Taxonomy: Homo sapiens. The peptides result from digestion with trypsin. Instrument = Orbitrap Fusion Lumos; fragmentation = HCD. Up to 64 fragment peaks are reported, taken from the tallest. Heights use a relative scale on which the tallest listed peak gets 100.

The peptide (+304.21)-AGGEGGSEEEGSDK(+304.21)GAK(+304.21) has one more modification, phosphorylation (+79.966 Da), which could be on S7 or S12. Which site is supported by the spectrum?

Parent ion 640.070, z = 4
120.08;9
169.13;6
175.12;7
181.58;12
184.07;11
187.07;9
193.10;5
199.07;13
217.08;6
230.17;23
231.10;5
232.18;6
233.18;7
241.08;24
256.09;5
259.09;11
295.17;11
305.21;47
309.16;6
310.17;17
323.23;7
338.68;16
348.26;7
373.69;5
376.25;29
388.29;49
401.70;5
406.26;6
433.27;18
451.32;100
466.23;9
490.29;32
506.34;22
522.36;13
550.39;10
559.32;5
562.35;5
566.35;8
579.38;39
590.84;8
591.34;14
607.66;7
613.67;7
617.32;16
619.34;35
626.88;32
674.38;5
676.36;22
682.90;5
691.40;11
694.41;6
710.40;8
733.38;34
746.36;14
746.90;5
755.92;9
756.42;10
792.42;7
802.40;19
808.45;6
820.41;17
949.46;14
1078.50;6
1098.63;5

b7 at 820.41, b8 at 949.46 and b9 at 1078.50 can be explained by S12 but not by S7. It sits on S12: (+304.21)-AGGEGGSEEEGS(+79.97)DK(+304.21)GAK(+304.21).

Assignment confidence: secure, 99%
Peak assignments: internal GE (187.07) | internal SE-H2O (199.07) | internal SE (217.08) | internal EE-CO (231.10) | internal EE-H2O (241.08) | internal EE (259.09) | whole tag (305.21) | a1 (348.26) | b1 (376.25) | b2 (433.27) | y1 (451.32) | b3 (490.29) | y4^2+ (506.34) | y2 (522.36) | y3-NH3 (562.35) | y3 (579.38) | a4 (591.34) | b4 (619.34) | y7-H3PO4^2+ (626.88) | b5 (676.36) | y8-H3PO4^2+ (691.40) | b6 (733.38) | y9-H3PO4^2+ (755.92) | y9-H3PO4^2+ iso1 (756.42) | a7 (792.42) | b7-H2O (802.40) | b7 (820.41) | b8 (949.46) | b9 (1078.50)